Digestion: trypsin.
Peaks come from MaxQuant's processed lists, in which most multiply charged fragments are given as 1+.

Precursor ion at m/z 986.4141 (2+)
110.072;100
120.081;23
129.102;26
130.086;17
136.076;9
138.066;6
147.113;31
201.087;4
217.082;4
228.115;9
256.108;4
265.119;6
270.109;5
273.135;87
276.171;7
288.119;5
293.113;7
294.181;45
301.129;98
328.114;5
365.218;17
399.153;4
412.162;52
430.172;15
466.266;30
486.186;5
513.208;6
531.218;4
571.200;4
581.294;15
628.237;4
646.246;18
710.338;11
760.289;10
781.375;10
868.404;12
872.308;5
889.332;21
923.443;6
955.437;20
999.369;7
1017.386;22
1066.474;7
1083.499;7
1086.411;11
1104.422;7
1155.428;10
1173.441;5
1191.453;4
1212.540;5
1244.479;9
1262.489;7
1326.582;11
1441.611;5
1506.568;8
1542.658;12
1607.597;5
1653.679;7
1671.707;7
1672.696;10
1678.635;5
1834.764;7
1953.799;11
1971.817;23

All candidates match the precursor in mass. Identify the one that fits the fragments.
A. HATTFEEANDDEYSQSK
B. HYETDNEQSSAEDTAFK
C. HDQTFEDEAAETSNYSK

HYETDNEQSSAEDTAFK (B). Totals of matched b and y ions: 2 for A, 29 for B and 2 for C.

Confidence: secure
Fragment matches:
110.07	Imm-H
120.08	Imm-F
129.10	y1-H2O
130.09	y1-NH3
136.08	Imm-Y
147.11	y1
201.09	AE internal
217.08	TD internal
265.12	YE-CO internal
270.11	SAE-H2O internal
273.14	a2
276.17	y2-H2O
288.12	SAE internal
293.11	YE internal
294.18	y2
301.13	b2
365.22	y3
412.16	b3-H2O
430.17	b3
466.27	y4
513.21	b4-H2O
531.22	b4
581.29	y5
628.24	b5-H2O
646.25	b5
710.34	y6
760.29	b6
781.38	y7
868.40	y8
872.31	b7-NH3
889.33	b7
955.44	y9
1017.39	b8
1066.47	y10-NH3
1083.50	y10
1086.41	b9-H2O
1104.42	b9
1173.44	b10-H2O
1191.45	b10
1212.54	y11
1244.48	b11-H2O
1262.49	b11
1326.58	y12
1441.61	y13
1506.57	b13
1542.66	y14
1607.60	b14
1653.68	y15-H2O
1671.71	y15
1678.64	b15
1834.76	y16
1971.82	precursor